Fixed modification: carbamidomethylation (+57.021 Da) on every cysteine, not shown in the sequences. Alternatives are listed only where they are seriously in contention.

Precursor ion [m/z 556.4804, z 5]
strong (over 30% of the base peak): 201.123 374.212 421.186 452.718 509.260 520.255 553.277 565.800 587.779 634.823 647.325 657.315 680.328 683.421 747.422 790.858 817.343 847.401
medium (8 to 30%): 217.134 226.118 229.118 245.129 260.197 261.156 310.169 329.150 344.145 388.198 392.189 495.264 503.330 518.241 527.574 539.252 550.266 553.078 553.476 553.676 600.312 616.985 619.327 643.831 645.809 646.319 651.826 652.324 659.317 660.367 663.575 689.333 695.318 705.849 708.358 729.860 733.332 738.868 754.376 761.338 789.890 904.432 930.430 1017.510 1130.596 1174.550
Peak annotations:
261.156 → y2
421.186 → y3
520.255 → y4
657.315 → y5
817.343 → y6
930.430 → y7
539.252 → y8++
1174.550 → y9
587.779 → y9++
392.189 → y9+++
651.826 → y10++
550.266 → y13+++
647.325 → b5
388.198 → b6++
904.432 → b7
452.718 → b7++
1017.510 → b8
509.260 → b8++
1130.596 → b9
565.800 → b9++
689.333 → b11++
738.868 → b12++
616.985 → b15+++
680.328 → b11-H2O++
729.860 → b12-H2O++
619.327 → a5
553.078 → precursor-NH3^5
217.134 → internal-PF-CO
245.129 → internal-PF
518.241 → internal-PFIC
754.376 → internal-PFICHV
553.277 → precursor-NH3^5 isotope
553.476 → precursor-NH3^5 2nd isotope
553.676 → precursor-NH3^5 3rd isotope
652.324 → y10++ isotope
Match: (-17.03)-QLERHQELLCSVKPFICHVCNK
P(correct): 99%
Formula: C120H192N36O34S3 | Theoretical neutral mass: 2777.3564 Da | Precursor mass error: +3.3 ppm | Share of listed intensity explained: 60% | Protein match: Zinc finger and BTB domain-containing protein 21 (ZBTB21, Q9ULJ3) | Residues: 923-944 | Species: Homo sapiens | Observed mass: 2777.366 Da | Residues the ladder does not order: Q1-H5, C10-S11, N21-K22

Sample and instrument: organism=Homo sapiens. Recorded for this sample: strain: U2OS; treatment: untreated; time: 0 h; extract: His10-SUMO-2 conjugate purification (denaturing). Proteins were subjected to digestion with trypsin. Fragmentation: HCD.